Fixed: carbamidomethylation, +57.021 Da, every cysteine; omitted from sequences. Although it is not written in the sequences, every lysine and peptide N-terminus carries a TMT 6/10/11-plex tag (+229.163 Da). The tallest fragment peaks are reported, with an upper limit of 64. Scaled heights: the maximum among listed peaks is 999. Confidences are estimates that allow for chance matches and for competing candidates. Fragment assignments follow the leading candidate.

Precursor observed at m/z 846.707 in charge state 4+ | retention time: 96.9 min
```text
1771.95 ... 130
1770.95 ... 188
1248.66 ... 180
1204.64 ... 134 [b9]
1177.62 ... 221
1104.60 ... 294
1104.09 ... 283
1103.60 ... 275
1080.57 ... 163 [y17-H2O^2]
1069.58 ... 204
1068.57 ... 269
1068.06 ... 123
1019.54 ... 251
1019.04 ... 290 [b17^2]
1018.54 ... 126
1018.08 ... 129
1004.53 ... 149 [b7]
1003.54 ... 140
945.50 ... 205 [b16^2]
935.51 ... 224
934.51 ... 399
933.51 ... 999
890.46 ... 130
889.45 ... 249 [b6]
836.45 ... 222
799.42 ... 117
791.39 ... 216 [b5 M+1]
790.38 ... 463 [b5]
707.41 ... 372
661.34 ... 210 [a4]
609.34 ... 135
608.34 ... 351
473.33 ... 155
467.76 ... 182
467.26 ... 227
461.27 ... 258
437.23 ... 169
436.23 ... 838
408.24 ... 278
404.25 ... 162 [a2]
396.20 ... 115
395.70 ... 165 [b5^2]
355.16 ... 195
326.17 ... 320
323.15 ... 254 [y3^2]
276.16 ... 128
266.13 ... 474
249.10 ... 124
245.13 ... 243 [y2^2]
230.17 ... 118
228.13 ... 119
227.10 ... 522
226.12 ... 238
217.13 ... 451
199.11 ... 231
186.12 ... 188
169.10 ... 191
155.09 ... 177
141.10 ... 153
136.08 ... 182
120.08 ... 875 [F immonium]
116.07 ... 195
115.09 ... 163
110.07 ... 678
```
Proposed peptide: SDRTTVDSLLVGEATDFNLCELARLK selected as M+2 (35%)

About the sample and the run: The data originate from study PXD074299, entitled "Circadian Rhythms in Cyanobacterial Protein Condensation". Organism of origin: Synechococcus elongatus PCC 7942 = FACHB-805. Peptides were generated by digestion with trypsin. Fragment spectra were generated by HCD and measured on Orbitrap Fusion Lumos. Expect fragment mass errors of up to 0.5 m/z.